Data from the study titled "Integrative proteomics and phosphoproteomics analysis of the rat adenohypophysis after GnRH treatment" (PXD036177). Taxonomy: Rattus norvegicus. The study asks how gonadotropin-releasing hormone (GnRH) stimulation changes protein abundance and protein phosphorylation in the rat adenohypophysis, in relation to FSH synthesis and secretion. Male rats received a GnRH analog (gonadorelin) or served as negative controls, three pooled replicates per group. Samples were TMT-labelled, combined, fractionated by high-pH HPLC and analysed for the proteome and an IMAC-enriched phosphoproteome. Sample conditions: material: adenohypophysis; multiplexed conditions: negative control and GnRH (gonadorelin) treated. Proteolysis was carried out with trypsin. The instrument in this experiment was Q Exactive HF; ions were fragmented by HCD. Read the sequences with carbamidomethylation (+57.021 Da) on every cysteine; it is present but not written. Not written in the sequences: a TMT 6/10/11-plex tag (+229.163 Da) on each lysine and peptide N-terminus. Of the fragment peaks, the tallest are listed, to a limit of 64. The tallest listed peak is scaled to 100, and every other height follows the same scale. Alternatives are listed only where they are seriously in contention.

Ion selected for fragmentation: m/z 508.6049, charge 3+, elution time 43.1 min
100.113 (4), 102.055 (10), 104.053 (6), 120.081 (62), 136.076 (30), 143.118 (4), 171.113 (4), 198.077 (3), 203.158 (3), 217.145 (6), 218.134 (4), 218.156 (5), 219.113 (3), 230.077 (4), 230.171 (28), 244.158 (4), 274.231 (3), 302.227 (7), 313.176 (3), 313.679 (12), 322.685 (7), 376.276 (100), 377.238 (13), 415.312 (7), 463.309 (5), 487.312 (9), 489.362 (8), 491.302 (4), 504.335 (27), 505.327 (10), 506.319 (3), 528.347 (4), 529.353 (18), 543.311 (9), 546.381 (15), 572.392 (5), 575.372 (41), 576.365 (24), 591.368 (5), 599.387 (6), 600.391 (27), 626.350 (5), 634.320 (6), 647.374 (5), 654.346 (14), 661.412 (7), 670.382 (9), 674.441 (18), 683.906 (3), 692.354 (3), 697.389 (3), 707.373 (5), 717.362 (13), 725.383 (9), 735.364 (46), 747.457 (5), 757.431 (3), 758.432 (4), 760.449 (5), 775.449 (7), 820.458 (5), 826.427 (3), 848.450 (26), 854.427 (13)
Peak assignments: 376.28: y1 +K, 670.38: y3 +YM, 654.35: b4, 725.38: b5 +A, 854.43: b6 +E, 707.37: b5-H2O, 626.35: a4, 697.39: a5, 826.43: a6, 102.06: immonium E, 104.05: immonium M, 120.08: immonium F, 136.08: immonium Y, 230.17: whole tag
Suggested sequence: GYGFAEYMK
Conf.: highly likely
PTMs: only the fixed ones
Monoisotopic mass: 1522.7896 Da
Matched intensity: 39%
Precursor neutral mass: 1522.793 Da
Stretches of unproven order: G1-F4, Y7-M8